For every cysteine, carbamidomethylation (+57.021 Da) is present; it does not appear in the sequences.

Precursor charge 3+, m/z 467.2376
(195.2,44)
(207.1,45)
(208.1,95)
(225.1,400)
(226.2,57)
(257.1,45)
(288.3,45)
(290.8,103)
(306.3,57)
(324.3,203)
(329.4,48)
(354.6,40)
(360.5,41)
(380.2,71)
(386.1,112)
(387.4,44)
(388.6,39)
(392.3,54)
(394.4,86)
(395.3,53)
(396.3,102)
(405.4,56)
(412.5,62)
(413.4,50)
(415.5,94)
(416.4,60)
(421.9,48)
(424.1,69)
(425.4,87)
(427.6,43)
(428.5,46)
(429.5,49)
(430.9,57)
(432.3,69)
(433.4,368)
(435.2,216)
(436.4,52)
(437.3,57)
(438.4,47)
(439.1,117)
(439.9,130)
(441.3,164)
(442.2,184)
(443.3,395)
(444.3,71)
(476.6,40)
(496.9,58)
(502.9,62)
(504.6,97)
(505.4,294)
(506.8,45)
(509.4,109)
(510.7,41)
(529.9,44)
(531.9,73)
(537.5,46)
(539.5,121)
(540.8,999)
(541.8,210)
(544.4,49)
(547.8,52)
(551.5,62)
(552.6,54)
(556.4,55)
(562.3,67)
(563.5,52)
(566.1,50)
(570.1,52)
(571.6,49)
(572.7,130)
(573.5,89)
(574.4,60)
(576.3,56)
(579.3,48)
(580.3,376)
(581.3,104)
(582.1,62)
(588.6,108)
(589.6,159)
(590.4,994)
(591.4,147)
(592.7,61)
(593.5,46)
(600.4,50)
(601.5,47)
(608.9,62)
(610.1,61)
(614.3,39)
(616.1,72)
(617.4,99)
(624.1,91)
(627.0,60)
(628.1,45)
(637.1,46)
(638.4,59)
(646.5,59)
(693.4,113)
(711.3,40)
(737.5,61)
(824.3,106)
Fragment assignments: y5 (439.1) | y6 (576.3) | y12^2 (588.6) | b2 (225.1) | b3 (324.3) | b6 (580.3) | b6^2 (290.8) | b7 (711.3) | b8 (824.3) | b6 isotope (581.3)
Shortlist:
1) SHVAGQMLHGGGSR[Label:13C(6)] [near certain, 99%]
PTMs: a heavy SILAC label on R14
Calculated monoisotopic mass: 1398.6882 Da
Precursor error: +2.0 ppm
Intensity explained: 15%
Organism: Homo sapiens
Observed mass: 1398.691 Da
Order not fixed by the main ion series: S1-H2, A4-Q6, G10-R14

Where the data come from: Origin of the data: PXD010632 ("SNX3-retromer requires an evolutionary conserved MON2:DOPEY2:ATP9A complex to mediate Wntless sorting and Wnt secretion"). The sample originates from Homo sapiens. SILAC-labelled (light/medium/heavy) RPE-1 cells lysed in NP40 buffer; GFP nanotrap immunoisolation; pooled beads eluted in LDS buffer; SDS-PAGE separation; LC-MS/MS on LTQ Orbitrap Velos. Conditions of this sample: strain: RPE-1; material: cell lysate; extract: GFP nanotrap immunoprecipitation; silac channels: GFP (light), GFP-SNX3 (medium), GFP-SNX12 (heavy). Digestion protease: trypsin. Precursors were fragmented using CID; instrument: LTQ Orbitrap Velos. Fragment m/z values are accurate only to about 0.5.